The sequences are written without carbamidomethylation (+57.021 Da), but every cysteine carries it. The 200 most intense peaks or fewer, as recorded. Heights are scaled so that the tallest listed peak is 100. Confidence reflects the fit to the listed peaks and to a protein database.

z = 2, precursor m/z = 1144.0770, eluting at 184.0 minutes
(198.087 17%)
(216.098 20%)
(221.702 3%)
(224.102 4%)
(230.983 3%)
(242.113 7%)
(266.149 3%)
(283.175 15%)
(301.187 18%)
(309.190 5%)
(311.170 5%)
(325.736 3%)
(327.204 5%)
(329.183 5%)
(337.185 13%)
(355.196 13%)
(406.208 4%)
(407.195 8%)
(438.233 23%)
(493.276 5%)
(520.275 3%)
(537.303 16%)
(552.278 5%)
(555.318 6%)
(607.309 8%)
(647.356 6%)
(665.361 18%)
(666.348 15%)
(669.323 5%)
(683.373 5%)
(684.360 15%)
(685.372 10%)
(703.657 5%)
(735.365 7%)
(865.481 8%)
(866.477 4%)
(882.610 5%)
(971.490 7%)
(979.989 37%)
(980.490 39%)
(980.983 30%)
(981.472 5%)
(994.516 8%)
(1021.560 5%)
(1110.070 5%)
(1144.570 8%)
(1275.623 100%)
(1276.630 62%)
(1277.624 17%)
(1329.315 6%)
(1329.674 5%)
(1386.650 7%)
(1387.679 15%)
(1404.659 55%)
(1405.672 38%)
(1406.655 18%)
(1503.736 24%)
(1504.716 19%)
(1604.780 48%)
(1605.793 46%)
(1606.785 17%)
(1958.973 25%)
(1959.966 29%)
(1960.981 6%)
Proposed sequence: GGTLPGSITVEPSENLQSLMEK
Est. probability: 0.90
Not ruled out: n/a
Modified residues: none; Elemental formula: C97H163N25O36S; Calculated monoisotopic mass: 2286.1413 Da; Precursor mass error: -0.8 ppm; Explained intensity: 75%; Cleavages seen: 10 of 21; Protein match: Chromosome-associated kinesin KIF4A (KIF4A, O95239); Protein positions: 370-391; Protein's organism: Homo sapiens; Observed mass: 2286.139 Da; Order not shown by the fragments: G1-T3, P5-I8, P12-L16, M20-K22
Peak labels: b3-H2O at 198.087, b3 at 216.098, int PGS-H2O at 224.102, int PGS at 242.113, a4 at 301.187, b4-H2O at 311.170, b4 at 329.183, int LPGS at 355.196, y3 at 407.195, y4 at 520.275, b7-H2O at 552.278, y5 at 607.309, b8-H2O at 665.361, int PSENLQ at 669.323, b8 at 683.373, y6 at 735.365, b10-H2O at 865.481, b10-H2O iso1 at 866.477, y18++ at 979.989, y18++ iso1 at 980.490, y18++ iso2 at 980.983, b11-H2O at 994.516, y11 at 1275.623, y11 iso1 at 1276.630, y11 iso2 at 1277.624, y12-H2O at 1386.650, y12 at 1404.659, y12 iso1 at 1405.672, y13 at 1503.736, y14 at 1604.780, y14 iso1 at 1605.793, y14 iso2 at 1606.785, y18 at 1958.973, y18 iso1 at 1959.966, y18 iso2 at 1960.981

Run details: Sample species: Homo sapiens. Recorded for this sample: strain: K562; treatment: none (nuclear proteome); extract: nuclear extract, FASP digest; method: label-free, SAX fractionation; fraction: SAX pH 6. The method of fragmentation was HCD.